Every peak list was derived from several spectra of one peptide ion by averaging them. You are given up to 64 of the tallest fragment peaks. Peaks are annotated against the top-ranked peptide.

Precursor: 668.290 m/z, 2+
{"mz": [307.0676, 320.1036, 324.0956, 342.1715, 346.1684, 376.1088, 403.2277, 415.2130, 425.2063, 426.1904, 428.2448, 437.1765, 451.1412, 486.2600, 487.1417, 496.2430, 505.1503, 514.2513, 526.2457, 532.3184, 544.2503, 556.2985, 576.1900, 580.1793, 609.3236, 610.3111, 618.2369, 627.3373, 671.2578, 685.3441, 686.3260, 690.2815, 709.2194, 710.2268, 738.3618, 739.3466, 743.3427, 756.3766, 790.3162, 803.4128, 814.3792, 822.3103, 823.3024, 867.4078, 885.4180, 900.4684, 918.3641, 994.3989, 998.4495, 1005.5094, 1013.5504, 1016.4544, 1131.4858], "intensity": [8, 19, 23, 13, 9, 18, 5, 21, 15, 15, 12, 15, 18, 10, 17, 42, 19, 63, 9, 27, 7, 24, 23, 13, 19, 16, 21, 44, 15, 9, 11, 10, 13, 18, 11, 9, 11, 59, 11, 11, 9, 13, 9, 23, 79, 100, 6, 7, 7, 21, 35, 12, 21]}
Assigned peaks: {"y3 +DAD": 320.1036, "y4 +M": 451.1412, "y5 +E": 580.1793, "y6 +E": 709.2194, "y7 +L": 822.3103, "y9 +TA": 994.3989, "b4": 342.1715, "b6 +TA": 514.2513, "b7 +L": 627.3373, "b8 +E": 756.3766, "b9 +E": 885.4180, "b10 +M": 1016.4544, "b11 +D": 1131.4858, "b5-H2O": 425.2063, "b5-NH3": 426.1904, "b6-H2O": 496.2430, "b7-H2O": 609.3236, "b7-NH3": 610.3111, "b8-H2O": 738.3618, "b8-NH3": 739.3466, "b9-H2O": 867.4078, "b10-H2O": 998.4495, "a6": 486.2600, "internal EMD": 376.1088, "internal TALE": 415.2130, "internal EEMD": 505.1503, "y7 13C": 823.3024}
Interpretation: AAAQTALEEMDAD (prob. 99%)
Modified residues: none
Cleavages seen: 7 of 12
Stretches of unproven order: A1-Q4, T5-A6, A12-D13

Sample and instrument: The sample under study is from Zea mays. Frag. method: CID.